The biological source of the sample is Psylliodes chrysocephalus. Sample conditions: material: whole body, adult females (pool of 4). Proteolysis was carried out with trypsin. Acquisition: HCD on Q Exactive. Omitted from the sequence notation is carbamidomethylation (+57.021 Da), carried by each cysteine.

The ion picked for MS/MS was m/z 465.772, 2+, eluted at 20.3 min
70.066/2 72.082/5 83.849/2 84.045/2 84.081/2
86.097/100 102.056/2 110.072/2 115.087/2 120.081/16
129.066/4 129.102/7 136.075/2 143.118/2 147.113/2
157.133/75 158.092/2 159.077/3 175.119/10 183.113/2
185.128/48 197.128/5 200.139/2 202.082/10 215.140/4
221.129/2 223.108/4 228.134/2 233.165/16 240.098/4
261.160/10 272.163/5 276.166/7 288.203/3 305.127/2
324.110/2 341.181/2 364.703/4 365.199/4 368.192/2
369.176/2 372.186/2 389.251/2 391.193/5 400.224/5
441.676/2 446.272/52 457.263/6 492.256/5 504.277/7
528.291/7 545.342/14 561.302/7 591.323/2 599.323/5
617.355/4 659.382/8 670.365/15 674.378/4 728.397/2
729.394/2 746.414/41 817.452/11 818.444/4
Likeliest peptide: LASNVGLTR
Match confidence: near certain
Mods: none
Monoisotopic mass: 929.5294 Da
Intensity explained: 72%
Cleavages seen: 8 of 8
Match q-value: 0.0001
Protein: Peptidase S1 domain-containing protein (PSYICH_LOCUS14837, A0A9P0D4B7)
Taxon: Psylliodes chrysocephalus
Neutral mass: 929.529 Da
Fragment ions:
- 72.082: imm(V)
- 86.097: imm(L/I)
- 157.133: a2
- 158.092: y1-17
- 159.077: AS internal
- 175.119: y1
- 185.128: b2
- 197.128: LT-18 internal
- 202.082: SN internal
- 215.140: LT internal
- 272.163: b3
- 276.166: y2
- 364.703: y7-18^2+
- 365.199: y7-17^2+
- 368.192: b4-18
- 369.176: b4-17
- 372.186: ASNV internal
- 389.251: y3
- 400.224: y8-18^2+
- 446.272: y4
- 457.263: precursor-17^2+
- 545.342: y5
- 659.382: y6
- 729.394: y7-17
- 746.414: y7
- 817.452: y8